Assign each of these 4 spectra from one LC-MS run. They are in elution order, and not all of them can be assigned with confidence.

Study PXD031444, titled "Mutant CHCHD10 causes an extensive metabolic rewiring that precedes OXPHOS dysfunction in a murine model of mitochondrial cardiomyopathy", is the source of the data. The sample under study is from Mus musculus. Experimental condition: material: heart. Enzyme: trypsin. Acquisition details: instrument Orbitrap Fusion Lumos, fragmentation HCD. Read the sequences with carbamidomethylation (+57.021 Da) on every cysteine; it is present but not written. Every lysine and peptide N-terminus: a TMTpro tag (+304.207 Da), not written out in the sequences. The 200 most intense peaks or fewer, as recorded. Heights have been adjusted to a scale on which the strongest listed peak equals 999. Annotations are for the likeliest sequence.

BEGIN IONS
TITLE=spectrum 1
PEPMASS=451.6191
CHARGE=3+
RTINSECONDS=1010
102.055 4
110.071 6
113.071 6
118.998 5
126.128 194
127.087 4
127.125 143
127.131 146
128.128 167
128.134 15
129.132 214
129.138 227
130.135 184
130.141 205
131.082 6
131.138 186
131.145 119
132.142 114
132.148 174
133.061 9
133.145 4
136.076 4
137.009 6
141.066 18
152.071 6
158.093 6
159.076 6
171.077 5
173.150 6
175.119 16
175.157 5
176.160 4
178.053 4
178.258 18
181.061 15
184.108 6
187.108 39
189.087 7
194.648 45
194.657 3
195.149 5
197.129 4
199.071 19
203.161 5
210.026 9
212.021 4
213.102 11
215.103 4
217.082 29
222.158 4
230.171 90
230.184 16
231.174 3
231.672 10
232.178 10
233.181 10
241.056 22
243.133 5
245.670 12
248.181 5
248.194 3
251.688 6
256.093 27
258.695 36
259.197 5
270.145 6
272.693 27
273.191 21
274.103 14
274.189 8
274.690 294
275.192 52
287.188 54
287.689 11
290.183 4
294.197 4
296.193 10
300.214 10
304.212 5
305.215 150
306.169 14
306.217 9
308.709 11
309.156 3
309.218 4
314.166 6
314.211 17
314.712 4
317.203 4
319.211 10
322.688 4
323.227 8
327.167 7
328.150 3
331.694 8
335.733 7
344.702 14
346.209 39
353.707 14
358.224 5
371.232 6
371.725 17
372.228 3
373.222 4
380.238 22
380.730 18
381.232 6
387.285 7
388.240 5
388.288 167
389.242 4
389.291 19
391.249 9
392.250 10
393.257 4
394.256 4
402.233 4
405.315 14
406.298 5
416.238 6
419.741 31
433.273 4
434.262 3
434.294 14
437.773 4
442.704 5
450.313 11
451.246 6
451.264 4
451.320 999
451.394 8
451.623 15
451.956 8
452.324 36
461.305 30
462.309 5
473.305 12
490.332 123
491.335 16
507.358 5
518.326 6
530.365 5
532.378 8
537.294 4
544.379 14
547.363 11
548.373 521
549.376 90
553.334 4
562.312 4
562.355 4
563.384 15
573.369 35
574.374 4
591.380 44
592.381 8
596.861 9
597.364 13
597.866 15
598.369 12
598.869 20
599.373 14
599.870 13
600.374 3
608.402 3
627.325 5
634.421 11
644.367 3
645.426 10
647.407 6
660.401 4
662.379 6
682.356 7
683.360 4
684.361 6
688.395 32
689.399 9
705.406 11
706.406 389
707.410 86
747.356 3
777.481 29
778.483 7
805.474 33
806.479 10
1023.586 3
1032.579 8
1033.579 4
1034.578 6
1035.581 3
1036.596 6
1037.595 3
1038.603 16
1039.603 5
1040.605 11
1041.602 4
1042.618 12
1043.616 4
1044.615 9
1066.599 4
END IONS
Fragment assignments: no ion series assigned
Likeliest peptide: unassigned

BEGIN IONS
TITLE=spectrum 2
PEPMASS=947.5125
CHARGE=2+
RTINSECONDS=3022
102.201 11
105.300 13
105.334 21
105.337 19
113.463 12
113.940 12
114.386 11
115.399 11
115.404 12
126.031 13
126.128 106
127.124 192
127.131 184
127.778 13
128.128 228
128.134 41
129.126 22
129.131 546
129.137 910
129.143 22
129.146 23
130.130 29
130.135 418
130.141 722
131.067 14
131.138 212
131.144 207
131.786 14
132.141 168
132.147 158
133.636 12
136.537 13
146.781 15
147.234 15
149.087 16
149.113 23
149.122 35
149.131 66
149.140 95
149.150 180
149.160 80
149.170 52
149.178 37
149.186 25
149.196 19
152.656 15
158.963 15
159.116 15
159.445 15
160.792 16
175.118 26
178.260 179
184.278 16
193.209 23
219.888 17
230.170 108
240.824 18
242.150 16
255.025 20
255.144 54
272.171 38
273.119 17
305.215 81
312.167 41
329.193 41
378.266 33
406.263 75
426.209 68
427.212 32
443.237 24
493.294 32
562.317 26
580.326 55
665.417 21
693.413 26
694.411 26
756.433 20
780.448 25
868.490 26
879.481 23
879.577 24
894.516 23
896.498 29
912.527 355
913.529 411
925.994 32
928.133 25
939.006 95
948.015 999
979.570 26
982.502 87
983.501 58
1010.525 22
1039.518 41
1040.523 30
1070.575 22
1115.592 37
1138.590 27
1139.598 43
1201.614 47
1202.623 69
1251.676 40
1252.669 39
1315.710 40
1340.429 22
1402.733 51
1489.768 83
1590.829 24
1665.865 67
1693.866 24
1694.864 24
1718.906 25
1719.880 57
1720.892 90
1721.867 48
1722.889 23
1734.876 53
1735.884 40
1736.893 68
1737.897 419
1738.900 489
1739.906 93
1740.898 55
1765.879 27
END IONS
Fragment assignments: tag reporter 126.13 | tag reporter 127.12 | tag reporter 127.13 | tag reporter 128.13 | tag reporter 128.13 | tag reporter 129.13 | tag reporter 129.13 | tag reporter 129.14 | tag reporter 129.14 | tag reporter 129.15 | tag reporter 130.13 | tag reporter 130.14 | tag reporter 130.14 | tag reporter 131.14 | tag reporter 131.14 | tag reporter 132.14 | tag reporter 132.15 | y1 175.12 | y2-NH3 255.14 | y2 272.17 | whole tag 305.22 | y3-NH3 312.17 | y3 329.19 | a1 378.27 | b1 406.26 | y4-NH3 426.21 | y4-NH3 iso1 427.21 | y4 443.24 | b2 493.29 | b3-H2O 562.32 | b3 580.33 | a4 665.42 | b4 693.41 | y7 756.43 | b5 780.45 | y9-H2O 894.52 | y9 912.53 | y9 iso1 913.53 | prec-NH3²⁺ 939.01 | b7 982.50 | b7 iso1 983.50 | y10-NH3 1010.53 | b8 1039.52 | b8 iso1 1040.52 | b9 1138.59 | y12 1201.61 | y12 iso1 1202.62 | b10 1251.68 | b10 iso1 1252.67
Likeliest peptide: TSSLSSDGVLTVNGPR (confidence 99%)
Modified residues: only the fixed ones

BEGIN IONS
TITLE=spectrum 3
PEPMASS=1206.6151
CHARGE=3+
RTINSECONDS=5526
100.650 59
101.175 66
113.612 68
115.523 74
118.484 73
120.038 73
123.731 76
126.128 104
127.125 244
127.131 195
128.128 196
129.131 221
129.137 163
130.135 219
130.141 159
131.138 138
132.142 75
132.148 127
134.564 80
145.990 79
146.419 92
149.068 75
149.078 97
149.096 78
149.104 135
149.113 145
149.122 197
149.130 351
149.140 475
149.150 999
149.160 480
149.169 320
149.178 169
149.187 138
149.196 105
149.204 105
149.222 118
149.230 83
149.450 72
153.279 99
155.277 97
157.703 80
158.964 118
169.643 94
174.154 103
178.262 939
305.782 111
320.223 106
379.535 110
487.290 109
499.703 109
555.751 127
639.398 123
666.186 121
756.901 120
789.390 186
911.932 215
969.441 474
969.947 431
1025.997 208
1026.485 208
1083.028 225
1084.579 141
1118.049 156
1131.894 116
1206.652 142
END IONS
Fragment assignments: tag reporter 126.13 | tag reporter 127.13 | tag reporter 127.13 | tag reporter 128.13 | tag reporter 129.13 | tag reporter 129.14 | tag reporter 130.14 | tag reporter 130.14 | tag reporter 131.14 | tag reporter 132.14 | tag reporter 132.15 | b6²⁺ 487.29 | y3 639.40 | b12²⁺ 789.39 | b14²⁺ 911.93 | b15²⁺ 969.44 | b15²⁺ iso1 969.95 | y7 1084.58 | b18²⁺ 1118.05
Likeliest peptide: ILGRNDDDSSEAMNDILAQVATNTETSK as its M+1 isotope (confidence 90%)
Modified residues: only the fixed ones

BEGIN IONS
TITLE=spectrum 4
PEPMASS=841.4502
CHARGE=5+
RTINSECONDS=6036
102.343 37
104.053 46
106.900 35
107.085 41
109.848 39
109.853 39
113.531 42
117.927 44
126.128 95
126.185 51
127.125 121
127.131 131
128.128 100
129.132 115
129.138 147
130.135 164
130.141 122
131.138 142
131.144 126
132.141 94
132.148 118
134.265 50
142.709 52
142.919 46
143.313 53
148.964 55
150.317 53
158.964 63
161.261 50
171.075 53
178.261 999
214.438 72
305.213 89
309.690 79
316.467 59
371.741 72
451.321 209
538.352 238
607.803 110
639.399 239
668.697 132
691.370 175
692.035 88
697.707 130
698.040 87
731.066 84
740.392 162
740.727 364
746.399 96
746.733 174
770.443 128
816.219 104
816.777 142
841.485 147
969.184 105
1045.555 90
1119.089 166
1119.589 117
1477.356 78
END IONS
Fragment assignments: immonium M 104.05 | tag reporter 126.13 | tag reporter 127.13 | tag reporter 127.13 | tag reporter 128.13 | tag reporter 129.13 | tag reporter 129.14 | tag reporter 130.14 | tag reporter 130.14 | tag reporter 131.14 | tag reporter 131.14 | tag reporter 132.14 | tag reporter 132.15 | whole tag 305.21 | y1 451.32 | y2 538.35 | b8²⁺ 607.80 | y3 639.40 | b14³⁺ 746.40 | b14³⁺ iso1 746.73 | y4 770.44 | b13²⁺ 1045.56 | b14²⁺ 1119.09 | b14²⁺ iso1 1119.59
Likeliest peptide: GQEHTIDELKQDSFPISLEQAVTDAAMTSK as its M+1 isotope (confidence 60%) or none of these (confidence 40%)